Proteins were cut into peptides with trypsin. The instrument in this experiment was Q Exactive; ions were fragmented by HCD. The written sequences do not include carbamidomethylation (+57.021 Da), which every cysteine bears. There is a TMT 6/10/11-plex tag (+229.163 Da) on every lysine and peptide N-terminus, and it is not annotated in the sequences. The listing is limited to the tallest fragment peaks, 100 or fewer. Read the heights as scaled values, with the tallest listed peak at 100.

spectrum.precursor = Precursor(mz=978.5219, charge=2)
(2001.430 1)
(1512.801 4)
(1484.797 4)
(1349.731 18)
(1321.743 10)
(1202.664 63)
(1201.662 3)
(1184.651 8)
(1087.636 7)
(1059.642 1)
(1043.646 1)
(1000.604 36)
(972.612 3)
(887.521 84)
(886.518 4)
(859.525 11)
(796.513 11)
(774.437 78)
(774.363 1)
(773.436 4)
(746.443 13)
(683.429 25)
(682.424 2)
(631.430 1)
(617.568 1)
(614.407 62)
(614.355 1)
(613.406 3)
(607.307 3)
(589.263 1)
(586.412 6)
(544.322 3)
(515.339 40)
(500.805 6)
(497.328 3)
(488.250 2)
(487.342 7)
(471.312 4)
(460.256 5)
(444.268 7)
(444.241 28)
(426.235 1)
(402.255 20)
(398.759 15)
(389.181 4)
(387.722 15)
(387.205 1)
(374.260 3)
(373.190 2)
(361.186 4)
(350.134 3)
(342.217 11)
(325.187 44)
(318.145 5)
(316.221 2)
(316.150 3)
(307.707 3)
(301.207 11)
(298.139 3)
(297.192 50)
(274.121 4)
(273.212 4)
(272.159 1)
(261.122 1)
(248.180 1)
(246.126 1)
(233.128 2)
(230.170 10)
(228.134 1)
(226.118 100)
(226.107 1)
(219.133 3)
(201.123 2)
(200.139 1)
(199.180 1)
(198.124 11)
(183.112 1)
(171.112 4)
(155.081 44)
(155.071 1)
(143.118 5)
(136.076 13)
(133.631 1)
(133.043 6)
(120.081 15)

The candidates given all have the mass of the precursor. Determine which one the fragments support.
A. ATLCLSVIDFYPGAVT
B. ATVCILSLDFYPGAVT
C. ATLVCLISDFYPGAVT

Answer: C

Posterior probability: 99%
Explained peaks: immonium F at 120.081, immonium C(cam) at 133.043, immonium Y at 136.076, internal AV-28 at 143.118, internal PG at 155.081, internal AV at 171.112, y2-18 at 201.123, y2 at 219.133, internal PGA at 226.118, internal GAV at 228.134, whole tag at 230.170, internal YP-28 at 233.128, internal CL-28 at 246.126, internal YP at 261.122, y3-18 at 272.159, a1 at 273.212, internal CL at 274.121, internal ISD-18 at 298.139, b1 at 301.207, internal ISD at 316.150, internal YPG at 318.145, internal PGAV at 325.187, internal SDF at 350.134, internal LVC at 373.190, a2 at 374.260, internal CLI at 387.205, internal YPGA at 389.181, b2 at 402.255, y5-18 at 426.235, y5 at 444.241, a3 at 487.342, b3-18 at 497.328, b3 at 515.339, a4 at 586.412, y6 at 607.307, b4 at 614.407, a5 at 746.443, b5 at 774.437, a6 at 859.525, b6 at 887.521, a7 at 972.612, b7 at 1000.604, a8 at 1059.642, b8 at 1087.636, b9-18 at 1184.651, b9 at 1202.664, a10 at 1321.743, b10 at 1349.731, a11 at 1484.797, b11 at 1512.801